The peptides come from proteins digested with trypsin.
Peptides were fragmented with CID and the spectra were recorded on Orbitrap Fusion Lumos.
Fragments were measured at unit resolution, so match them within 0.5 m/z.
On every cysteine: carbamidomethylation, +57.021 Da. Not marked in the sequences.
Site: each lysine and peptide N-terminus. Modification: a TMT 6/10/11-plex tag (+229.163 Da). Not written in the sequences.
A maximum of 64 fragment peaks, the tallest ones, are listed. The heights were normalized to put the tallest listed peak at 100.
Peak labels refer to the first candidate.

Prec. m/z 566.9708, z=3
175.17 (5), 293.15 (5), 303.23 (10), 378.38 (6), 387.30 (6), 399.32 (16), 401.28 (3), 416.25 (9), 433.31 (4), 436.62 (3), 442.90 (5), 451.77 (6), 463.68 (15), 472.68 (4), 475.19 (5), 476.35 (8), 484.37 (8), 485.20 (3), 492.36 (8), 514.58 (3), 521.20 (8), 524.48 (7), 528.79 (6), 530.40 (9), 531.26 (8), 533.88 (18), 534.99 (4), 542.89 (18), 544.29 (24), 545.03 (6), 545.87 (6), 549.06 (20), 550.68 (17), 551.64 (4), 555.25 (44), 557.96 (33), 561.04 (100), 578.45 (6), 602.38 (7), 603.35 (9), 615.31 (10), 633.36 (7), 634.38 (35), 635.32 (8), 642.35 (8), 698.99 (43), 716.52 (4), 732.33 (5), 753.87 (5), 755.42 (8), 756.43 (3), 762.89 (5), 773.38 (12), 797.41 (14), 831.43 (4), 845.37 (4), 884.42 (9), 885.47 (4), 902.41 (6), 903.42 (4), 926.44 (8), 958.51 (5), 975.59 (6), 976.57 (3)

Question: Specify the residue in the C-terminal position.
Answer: Arginine, R.

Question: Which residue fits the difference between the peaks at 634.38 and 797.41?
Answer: gap=163.03; residue=tyrosine (Y); residue mass=163.06

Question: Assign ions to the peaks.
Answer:
y1+ +R 175.17
y2+ +Q 303.23
y3+ +I 416.25
y4+ +Q 544.29
y5+ +A 615.31
y6+ +T 716.52
y7+ +G 773.38
y7++ 387.30
y8+ +E 902.41
y8++ 451.77
b2+ +YQ 521.20
b3+ +I 634.38
b4+ +Y 797.41
b5+ +E 926.44
b5++ 463.68
b6++ +G 492.36
b7++ +T 542.89
b8++ +A 578.45
b9++ +Q 642.35
b10++ +I 698.99
b11++ +Q 762.89
y7-H2O+ 755.42
y8-H2O+ 884.42
b11-H2O++ 753.87
b4++ or y3-NH3+ 399.32
precursor-H2O+++ 561.04
b3+ isotope 635.32
y7-H2O+ isotope 756.43
y8-H2O+ isotope 885.47
y8+ isotope 903.42

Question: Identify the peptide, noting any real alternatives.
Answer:
1. YQIYEGTAQIQR (prob. 0.99)

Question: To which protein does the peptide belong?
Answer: Medium-chain specific acyl-CoA dehydrogenase, mitochondrial (Acadm, P08503), residues 397 to 408.